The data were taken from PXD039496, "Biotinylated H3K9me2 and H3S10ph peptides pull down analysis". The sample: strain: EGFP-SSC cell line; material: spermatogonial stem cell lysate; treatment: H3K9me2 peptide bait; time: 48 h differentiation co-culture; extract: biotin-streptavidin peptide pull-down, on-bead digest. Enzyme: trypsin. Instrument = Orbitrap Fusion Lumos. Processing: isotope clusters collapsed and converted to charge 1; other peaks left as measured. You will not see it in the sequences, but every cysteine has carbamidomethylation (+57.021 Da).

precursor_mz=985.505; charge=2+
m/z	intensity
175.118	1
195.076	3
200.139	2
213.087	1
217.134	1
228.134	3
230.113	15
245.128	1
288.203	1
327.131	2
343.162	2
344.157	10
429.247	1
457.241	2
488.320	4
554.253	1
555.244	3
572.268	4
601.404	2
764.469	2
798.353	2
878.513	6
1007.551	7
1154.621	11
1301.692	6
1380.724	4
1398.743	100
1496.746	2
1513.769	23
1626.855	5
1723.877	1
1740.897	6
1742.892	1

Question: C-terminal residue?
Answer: Arginine, i.e. R.

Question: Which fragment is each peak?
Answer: {"y(1)+ +R": 175.118, "y(2)+ +L": 288.203, "y(4)+ +SI": 488.320, "y(5)+ +I": 601.404, "y(6)+ +Y": 764.469, "y(7)+ +N": 878.513, "y(8)+ +E": 1007.551, "y(9)+ +F": 1154.621, "y(10)+ +F": 1301.692, "y(11)+ +P": 1398.743, "y(12)+ +D": 1513.769, "y(13)+ +L": 1626.855, "y(14)+ +N": 1740.897, "b(2)+ +TQ": 230.113, "b(3)+ +N": 344.157, "b(4)+ +L": 457.241, "b(5)+ +D": 572.268, "y(11)-H2O+": 1380.724, "y(12)-NH3+": 1496.746, "y(14)-NH3+": 1723.877, "b(2)-NH3+": 213.087, "b(3)-NH3+": 327.131, "b(5)-H2O+": 554.253, "b(5)-NH3+": 555.244, "a(4)+": 429.247, "int NL-CO": 200.139, "int PF-CO": 217.134, "int NL": 228.134, "int PF": 245.128, "int NLD": 343.162}

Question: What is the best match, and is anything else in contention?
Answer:
#1 TQNLDPFFENYISILR	0.99

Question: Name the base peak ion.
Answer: m/z 1398.743 is assigned as y(11)+, that is, the last 11 residues (PFFENYISILR), charge 1+.